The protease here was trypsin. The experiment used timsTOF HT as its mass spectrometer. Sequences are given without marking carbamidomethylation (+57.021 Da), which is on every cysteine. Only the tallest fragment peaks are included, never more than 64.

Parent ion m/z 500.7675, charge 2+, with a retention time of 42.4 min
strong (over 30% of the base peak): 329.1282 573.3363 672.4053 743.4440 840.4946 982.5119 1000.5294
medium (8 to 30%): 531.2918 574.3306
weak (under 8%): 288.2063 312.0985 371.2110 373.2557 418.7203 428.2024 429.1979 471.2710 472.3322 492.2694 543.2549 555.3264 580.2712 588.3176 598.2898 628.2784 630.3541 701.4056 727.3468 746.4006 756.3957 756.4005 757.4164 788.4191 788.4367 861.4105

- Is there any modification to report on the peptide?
  Negative.

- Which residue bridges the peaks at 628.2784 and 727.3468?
  gap=99.0684; residue=valine (V); residue mass=99.0684

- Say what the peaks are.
  373.2557: y3 | 573.3363: y5 | 672.4053: y6 | 743.4440: y7 | 840.4946: y8 | 329.1282: b3 | 628.2784: b6 | 727.3468: b7 | 555.3264: y5-H2O | 1000.5294: precursor

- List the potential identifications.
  {"CPAVAEVVR": "99%"}

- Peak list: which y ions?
  y3, y5, y6, y7 and y8.

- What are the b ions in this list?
  b3, b6 and b7.